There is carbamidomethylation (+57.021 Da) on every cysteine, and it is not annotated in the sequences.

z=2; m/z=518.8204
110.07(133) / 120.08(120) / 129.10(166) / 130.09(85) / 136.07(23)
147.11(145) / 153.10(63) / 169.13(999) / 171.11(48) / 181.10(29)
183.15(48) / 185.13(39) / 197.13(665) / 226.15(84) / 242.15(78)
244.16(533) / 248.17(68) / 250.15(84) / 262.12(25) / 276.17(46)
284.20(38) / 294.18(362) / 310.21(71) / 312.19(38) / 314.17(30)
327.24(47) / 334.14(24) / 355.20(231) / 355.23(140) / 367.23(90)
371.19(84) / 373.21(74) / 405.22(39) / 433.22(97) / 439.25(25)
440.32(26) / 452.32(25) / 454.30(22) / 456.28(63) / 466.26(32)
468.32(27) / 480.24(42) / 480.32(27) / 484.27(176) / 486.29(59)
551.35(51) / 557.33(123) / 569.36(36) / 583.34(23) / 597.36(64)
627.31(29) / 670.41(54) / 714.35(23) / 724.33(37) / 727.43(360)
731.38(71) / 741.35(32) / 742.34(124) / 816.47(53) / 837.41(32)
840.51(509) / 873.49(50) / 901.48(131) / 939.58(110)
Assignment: PVIGIAIEPK
Est. probability: 0.99
Theoretical neutral mass: 1035.6328 Da
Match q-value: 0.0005
Source protein: Elongation factor G (fusA, A5FMY3)
Taxon: Flavobacterium johnsoniae
Order not shown by the fragments: none
Annotated peaks: 147.11 = y1, 244.16 = y2, 373.21 = y3, 486.29 = y4, 557.33 = y5, 670.41 = y6, 727.43 = y7, 840.51 = y8, 939.58 = y9, 197.13 = b2, 310.21 = b3, 367.23 = b4, 480.32 = b5, 551.35 = b6, 129.10 = y1-H2O, 130.09 = y1-NH3, 226.15 = y2-H2O, 355.20 = y3-H2O, 169.13 = a2, 452.32 = a5, 171.11 = internal IG, 185.13 = internal IA, 242.15 = internal GIA, 284.20 = internal IGI, 314.17 = internal AIE, 355.23 = internal IGIA

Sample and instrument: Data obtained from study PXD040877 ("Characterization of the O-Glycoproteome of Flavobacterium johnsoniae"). The sample analysed here came from Flavobacterium johnsoniae UW101. Recorded for this sample: strain: UW101; material: soluble fraction; extract: SDS-PAGE gel bands, trypsin digest. Digestion enzyme: trypsin. The mass spectrometer was Orbitrap Fusion Lumos.